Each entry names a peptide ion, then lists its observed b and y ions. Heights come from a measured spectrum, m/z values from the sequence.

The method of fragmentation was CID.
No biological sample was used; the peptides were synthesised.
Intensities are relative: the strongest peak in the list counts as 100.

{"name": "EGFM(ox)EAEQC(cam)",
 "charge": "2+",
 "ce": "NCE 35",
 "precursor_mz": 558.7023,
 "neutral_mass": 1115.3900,
 "peakList": [[179.048, 29, "y1"], [187.071, 2, "b2"], [307.107, 43, "y2"], [334.140, 1, "b3"], [436.150, 40, "y3"], [481.175, 23, "b4"], [507.187, 30, "y4"], [610.218, 29, "b5"], [636.229, 15, "y5"], [681.255, 76, "b6"], [783.265, 4, "y6"], [810.297, 100, "b7"], [938.356, 92, "b8"], [987.355, 1, "y8"]]}

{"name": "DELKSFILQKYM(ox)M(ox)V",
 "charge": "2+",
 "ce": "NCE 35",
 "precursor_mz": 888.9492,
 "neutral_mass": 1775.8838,
 "peakList": [[265.122, 4, "y2"], [358.161, 13, "b3"], [412.157, 15, "y3"], [417.224, 4, "b7(2+)"], [486.256, 10, "b4"], [529.275, 6, "y8(2+)"], [573.288, 13, "b5"], [575.220, 17, "y4"], [646.325, 8, "y10(2+)"], [683.374, 71, "b11(2+)"], [703.315, 52, "y5"], [710.372, 26, "y11(2+)"], [720.356, 13, "b6"], [756.892, 38, "b12(2+)"], [766.914, 60, "y12(2+)"], [830.410, 100, "b13(2+)"], [831.374, 89, "y6"], [831.436, 89, "y13(2+)"], [833.440, 45, "b7"], [944.458, 58, "y7"], [946.524, 40, "b8"], [1057.542, 37, "y8"], [1074.583, 32, "b9"], [1202.678, 26, "b10"], [1204.610, 24, "y9"], [1291.642, 42, "y10"], [1365.741, 12, "b11"], [1419.737, 11, "y11"], [1512.777, 10, "b12"], [1532.822, 13, "y12"]]}

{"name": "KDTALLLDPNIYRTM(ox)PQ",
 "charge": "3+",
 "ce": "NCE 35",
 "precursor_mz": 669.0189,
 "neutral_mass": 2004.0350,
 "peakList": [[244.129, 15, "y2"], [265.153, 1, "b5(2+)"], [324.660, 1, "y5(2+)"], [345.177, 1, "b3"], [378.237, 1, "b7(2+)"], [391.165, 1, "y3"], [406.192, 1, "y6(2+)"], [416.214, 1, "b4"], [435.750, 1, "b8(2+)"], [462.734, 2, "y7(2+)"], [484.277, 1, "b9(2+)"], [492.212, 2, "y4"], [519.755, 1, "y8(2+)"], [529.298, 5, "b5"], [541.298, 4, "b10(2+)"], [568.282, 29, "y9(2+)"], [597.840, 10, "b11(2+)"], [625.795, 5, "y10(2+)"], [642.382, 5, "b6"], [648.313, 10, "y5"], [679.372, 1, "b12(2+)"], [682.337, 2, "y11(2+)"], [738.879, 8, "y12(2+)"], [755.466, 7, "b7"], [757.422, 9, "b13(2+)"], [795.421, 1, "y13(2+)"], [807.946, 5, "b14(2+)"], [811.377, 24, "y6"], [830.940, 1, "y14(2+)"], [870.493, 16, "b8"], [881.464, 100, "y15(2+)"], [924.461, 2, "y7"], [929.990, 3, "b16(2+)"], [938.977, 1, "y16(2+)"], [967.546, 1, "b9"], [1038.504, 1, "y8"], [1081.589, 5, "b10"], [1135.556, 1, "y9"], [1194.673, 1, "b11"], [1250.583, 1, "y10"], [1357.736, 1, "b12"], [1363.667, 1, "y11"], [1513.837, 1, "b13"], [1614.885, 1, "b14"]]}

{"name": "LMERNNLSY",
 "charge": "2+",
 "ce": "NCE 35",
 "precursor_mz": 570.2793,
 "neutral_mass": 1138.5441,
 "peakList": [[182.081, 21, "y1"], [245.132, 6, "b2"], [269.113, 60, "y2"], [374.174, 2, "b3"], [379.684, 3, "b6(2+)"], [382.197, 3, "y3"], [436.226, 13, "b7(2+)"], [448.217, 6, "y7(2+)"], [479.742, 71, "b8(2+)"], [496.240, 4, "y4"], [513.737, 2, "y8(2+)"], [530.276, 7, "b4"], [610.283, 2, "y5"], [644.318, 3, "b5"], [758.361, 12, "b6"], [766.384, 4, "y6"], [871.445, 100, "b7"], [895.427, 23, "y7"], [958.477, 40, "b8"], [1026.467, 1, "y8"]]}

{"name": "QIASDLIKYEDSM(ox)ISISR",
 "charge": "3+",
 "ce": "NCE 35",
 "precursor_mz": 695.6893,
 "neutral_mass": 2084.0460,
 "peakList": [[242.150, 3, "b2"], [262.151, 11, "y2"], [288.179, 1, "y5(2+)"], [313.187, 2, "b3"], [361.697, 3, "y6(2+)"], [375.235, 15, "y3"], [400.219, 1, "b4"], [405.213, 6, "y7(2+)"], [435.258, 1, "b8(2+)"], [462.267, 52, "y4"], [515.246, 1, "b5"], [527.248, 2, "y9(2+)"], [575.351, 33, "y5"], [581.311, 5, "b10(2+)"], [608.779, 17, "y10(2+)"], [628.330, 2, "b6"], [638.825, 3, "b11(2+)"], [672.827, 52, "y11(2+)"], [682.341, 2, "b12(2+)"], [722.387, 7, "y6"], [729.369, 36, "y12(2+)"], [741.414, 3, "b7"], [755.858, 3, "b13(2+)"], [785.911, 40, "y13(2+)"], [809.419, 24, "y7"], [812.400, 7, "b14(2+)"], [843.424, 18, "y14(2+)"], [869.509, 1, "b8"], [886.940, 25, "y15(2+)"], [922.459, 100, "y16(2+)"], [924.445, 22, "y8"], [955.974, 1, "b17(2+)"], [1032.572, 1, "b9"], [1053.488, 8, "y9"], [1161.615, 1, "b10"], [1216.551, 8, "y10"], [1276.642, 1, "b11"], [1344.646, 1, "y11"], [1457.730, 1, "y12"]]}

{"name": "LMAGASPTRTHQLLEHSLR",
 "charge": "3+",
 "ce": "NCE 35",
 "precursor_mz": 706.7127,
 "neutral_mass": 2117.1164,
 "peakList": [[245.132, 35, "b2"], [288.203, 6, "y2"], [316.169, 8, "b3"], [321.172, 1, "y5(2+)"], [373.190, 13, "b4"], [375.235, 14, "y3"], [377.714, 2, "y6(2+)"], [434.256, 3, "y7(2+)"], [443.234, 5, "b9(2+)"], [444.228, 15, "b5"], [498.285, 19, "y8(2+)"], [512.294, 33, "y4"], [531.260, 12, "b6"], [562.287, 13, "b11(2+)"], [566.815, 9, "y9(2+)"], [617.339, 19, "y10(2+)"], [626.317, 84, "b12(2+)"], [641.337, 47, "y5"], [682.859, 48, "b13(2+)"], [695.389, 100, "y11(2+)"], [729.360, 9, "b8"], [739.401, 36, "b14(2+)"], [745.913, 4, "y12(2+)"], [754.421, 35, "y6"], [803.922, 10, "b15(2+)"], [867.505, 35, "y7"], [872.452, 18, "b16(2+)"], [873.474, 41, "y15(2+)"], [885.461, 9, "b9"], [915.968, 21, "b17(2+)"], [972.510, 23, "b18(2+)"], [986.509, 14, "b10"], [995.563, 24, "y8"], [1123.568, 17, "b11"], [1132.622, 8, "y9"], [1364.710, 2, "b13"], [1606.837, 1, "b15"]]}

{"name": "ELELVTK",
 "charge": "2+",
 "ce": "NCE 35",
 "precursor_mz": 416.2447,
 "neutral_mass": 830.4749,
 "peakList": [[147.113, 3, "y1"], [230.660, 6, "y4(2+)"], [243.134, 4, "b2"], [248.160, 100, "y2"], [295.181, 2, "y5(2+)"], [347.229, 77, "y3"], [351.723, 1, "y6(2+)"], [372.177, 1, "b3"], [460.313, 29, "y4"], [485.261, 1, "b4"], [584.329, 1, "b5"], [589.356, 13, "y5"], [685.377, 1, "b6"], [702.440, 1, "y6"]]}

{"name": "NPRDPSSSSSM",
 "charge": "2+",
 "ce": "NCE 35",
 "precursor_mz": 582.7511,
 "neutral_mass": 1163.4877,
 "peakList": [[212.103, 5, "b2"], [237.090, 54, "y2"], [324.122, 26, "y3"], [334.162, 1, "b6(2+)"], [368.204, 22, "b3"], [411.154, 9, "y4"], [421.194, 16, "b8(2+)"], [464.710, 12, "b9(2+)"], [483.231, 82, "b4"], [498.186, 26, "y5"], [508.226, 100, "b10(2+)"], [525.730, 47, "y10(2+)"], [667.316, 29, "b6"], [682.271, 48, "y7"], [754.348, 43, "b7"], [797.298, 31, "y8"], [841.380, 72, "b8"], [928.412, 58, "b9"], [953.399, 11, "y9"], [1015.444, 18, "b10"]]}

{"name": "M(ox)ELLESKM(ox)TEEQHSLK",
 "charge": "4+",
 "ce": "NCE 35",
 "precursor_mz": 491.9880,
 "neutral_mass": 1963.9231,
 "peakList": [[147.113, 2, "y1"], [174.118, 1, "y3(2+)"], [204.787, 1, "y5(3+)"], [242.648, 2, "y4(2+)"], [260.197, 3, "y2"], [277.085, 6, "b2"], [306.677, 5, "y5(2+)"], [324.498, 1, "y8(3+)"], [347.229, 2, "y3"], [371.198, 4, "y6(2+)"], [373.510, 3, "y9(3+)"], [390.169, 10, "b3"], [416.208, 2, "y10(3+)"], [424.215, 5, "b7(2+)"], [435.719, 5, "y7(2+)"], [445.219, 100, "y11(3+)"], [484.288, 7, "y4"], [486.243, 10, "y8(2+)"], [497.733, 1, "b8(2+)"], [503.253, 4, "b4"], [525.928, 50, "y13(3+)"], [540.241, 3, "b13(3+)"], [548.257, 3, "b9(2+)"], [559.761, 7, "y9(2+)"], [563.622, 38, "y14(3+)"], [569.252, 4, "b14(3+)"], [606.636, 15, "y15(3+)"], [606.946, 15, "b15(3+)"], [612.346, 3, "y5"], [632.296, 11, "b5"], [667.324, 8, "y11(2+)"], [677.299, 3, "b11(2+)"], [719.328, 2, "b6"], [731.846, 9, "y12(2+)"], [741.329, 3, "b12(2+)"], [741.389, 3, "y6"], [788.388, 3, "y13(2+)"], [847.423, 1, "b7"], [853.374, 1, "b14(2+)"], [870.432, 1, "y7"], [909.451, 1, "y15(2+)"], [1118.515, 1, "y9"], [1224.549, 1, "b10"]]}